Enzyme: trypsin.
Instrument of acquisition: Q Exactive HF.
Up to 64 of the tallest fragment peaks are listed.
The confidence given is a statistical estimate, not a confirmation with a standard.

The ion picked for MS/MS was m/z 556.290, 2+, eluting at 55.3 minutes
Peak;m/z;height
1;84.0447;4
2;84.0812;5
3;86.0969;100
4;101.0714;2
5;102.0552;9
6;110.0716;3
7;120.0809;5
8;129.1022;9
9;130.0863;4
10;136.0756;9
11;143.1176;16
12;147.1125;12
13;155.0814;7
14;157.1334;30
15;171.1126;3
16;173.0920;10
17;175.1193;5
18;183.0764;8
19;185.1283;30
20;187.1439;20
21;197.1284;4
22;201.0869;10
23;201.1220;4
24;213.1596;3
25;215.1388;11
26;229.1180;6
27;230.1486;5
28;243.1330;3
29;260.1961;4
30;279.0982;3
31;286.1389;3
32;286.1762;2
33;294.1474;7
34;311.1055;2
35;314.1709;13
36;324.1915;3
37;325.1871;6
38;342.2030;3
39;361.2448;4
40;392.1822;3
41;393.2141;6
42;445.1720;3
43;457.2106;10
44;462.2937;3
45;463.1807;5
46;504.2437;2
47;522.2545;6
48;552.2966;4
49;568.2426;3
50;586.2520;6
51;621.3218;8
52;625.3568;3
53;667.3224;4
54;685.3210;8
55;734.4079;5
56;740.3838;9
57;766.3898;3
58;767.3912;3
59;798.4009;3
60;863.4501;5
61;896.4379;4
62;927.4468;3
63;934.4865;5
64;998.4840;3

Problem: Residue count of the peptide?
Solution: Length: 9 residues.

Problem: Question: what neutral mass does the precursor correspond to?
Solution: The expression (m/z − 1.00728) × 2 evaluates to 1110.565 Da.

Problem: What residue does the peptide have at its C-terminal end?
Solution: That is lysine (K).

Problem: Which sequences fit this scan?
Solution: IAEIVEYM[+15.9949]K
Certainty: almost certain, 99%

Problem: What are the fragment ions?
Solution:
147.1125: y1
294.1474: y2
457.2106: y3
586.2520: y4
685.3210: y5
798.4009: y6
927.4468: y7
998.4840: y8
185.1283: b2
314.1709: b3
129.1022: y1-H2O
130.0863: y1-NH3
230.1486: y2-CH4SO
393.2141: y3-CH4SO
522.2545: y4-CH4SO
568.2426: y4-H2O
621.3218: y5-CH4SO
734.4079: y6-CH4SO
863.4501: y7-CH4SO
934.4865: y8-CH4SO
157.1334: a2
286.1762: a3
173.0920: int(AE-CO)
183.0764: int(AE-H2O)
201.0869: int(AE)
201.1220: int(VE-CO)
213.1596: int(IV)
215.1388: int(EI-CO)
229.1180: int(VE)
243.1330: int(EI)
311.1055: int(YM[+15.9949])
324.1915: int(EIV-H2O)
342.2030: int(EIV)
392.1822: int(VEY)
84.0447: immonium E-H2O
84.0812: immonium K-NH3
86.0969: immonium L/I
102.0552: immonium E
136.0756: immonium Y

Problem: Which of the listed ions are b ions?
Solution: b2 and b3.

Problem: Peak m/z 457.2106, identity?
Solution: m/z 457.2106 is y3: the last 3 residues (YMK), charge 1+.

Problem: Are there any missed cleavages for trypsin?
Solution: There are none.

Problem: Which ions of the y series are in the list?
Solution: y1, y2, y3, y4, y5, y6, y7 and y8.